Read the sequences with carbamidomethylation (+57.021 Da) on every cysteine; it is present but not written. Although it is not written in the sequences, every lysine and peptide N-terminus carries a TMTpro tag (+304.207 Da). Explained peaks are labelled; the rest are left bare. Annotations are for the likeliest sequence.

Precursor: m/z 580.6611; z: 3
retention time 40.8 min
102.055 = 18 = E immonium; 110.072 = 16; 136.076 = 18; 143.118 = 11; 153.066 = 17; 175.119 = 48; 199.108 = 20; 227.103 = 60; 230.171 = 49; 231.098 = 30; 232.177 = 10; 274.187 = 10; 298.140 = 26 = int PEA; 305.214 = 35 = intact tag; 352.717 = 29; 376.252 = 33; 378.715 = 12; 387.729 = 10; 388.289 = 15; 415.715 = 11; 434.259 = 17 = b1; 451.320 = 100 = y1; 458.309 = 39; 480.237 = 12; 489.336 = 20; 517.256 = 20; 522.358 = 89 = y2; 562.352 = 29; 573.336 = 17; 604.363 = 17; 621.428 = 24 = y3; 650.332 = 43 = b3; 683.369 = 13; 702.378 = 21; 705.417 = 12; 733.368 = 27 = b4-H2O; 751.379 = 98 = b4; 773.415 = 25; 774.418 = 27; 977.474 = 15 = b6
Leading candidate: ETDTPEAAVAK - very high, 99%
Mods: only the fixed ones; Calculated mass: 1738.9598 Da; Error: +0.9 ppm; Share of listed intensity explained: 43%; Measured neutral mass: 1738.961 Da

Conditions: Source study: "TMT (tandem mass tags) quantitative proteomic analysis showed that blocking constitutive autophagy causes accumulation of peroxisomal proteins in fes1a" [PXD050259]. The sample was sourced from Arabidopsis thaliana. Experimental condition: material: seedlings; medium: MS solid medium. The proteins had been digested by trypsin. MS2 spectra: HCD, acquired on Q Exactive HF.